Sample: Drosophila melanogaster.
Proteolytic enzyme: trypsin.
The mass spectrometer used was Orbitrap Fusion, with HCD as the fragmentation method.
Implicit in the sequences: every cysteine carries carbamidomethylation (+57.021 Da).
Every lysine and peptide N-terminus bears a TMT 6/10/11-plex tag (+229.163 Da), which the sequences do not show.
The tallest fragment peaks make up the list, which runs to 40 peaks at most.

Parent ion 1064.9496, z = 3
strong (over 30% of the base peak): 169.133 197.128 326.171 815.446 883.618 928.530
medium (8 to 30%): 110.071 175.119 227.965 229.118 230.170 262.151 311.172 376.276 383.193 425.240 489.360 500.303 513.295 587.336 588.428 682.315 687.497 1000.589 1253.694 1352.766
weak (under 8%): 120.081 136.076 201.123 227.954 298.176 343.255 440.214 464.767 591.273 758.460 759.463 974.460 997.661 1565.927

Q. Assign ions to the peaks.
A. 376.276 y(1) +K, 489.360 y(2) +L, 588.428 y(3) +V, 687.497 y(4) +V, 883.618 y(6) +PV, 997.661 y(7) +N, 500.303 b(3) +QAA, 587.336 b(4) +S, 815.446 b(6) +LD, 928.530 b(7) +L, 1253.694 b(10) +PVE, 1352.766 b(11) +V, 169.133 internal PV-CO, 197.128 internal PV, 201.123 internal SL, 229.118 internal LD, 311.172 internal PVN, 326.171 internal DLP, 425.240 internal DLPV, 440.214 internal PVNE, 682.315 internal PVNEQN, 136.076 imm. Y, 230.170 tag ion

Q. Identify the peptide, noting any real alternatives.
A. QAASLDLPVEVIYPVNEQNPVVVLK (prob. 0.99)

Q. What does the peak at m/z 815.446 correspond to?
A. The annotation at m/z 815.446 is b(6), which stands for the first 6 residues (QAASLD), charge 1+.

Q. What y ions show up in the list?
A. y1, y2, y3, y4, y6 and y7.

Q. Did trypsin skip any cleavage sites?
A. Zero.

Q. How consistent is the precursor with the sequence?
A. The calculated m/z comes out at 1064.9477, for an error of +1.8 ppm.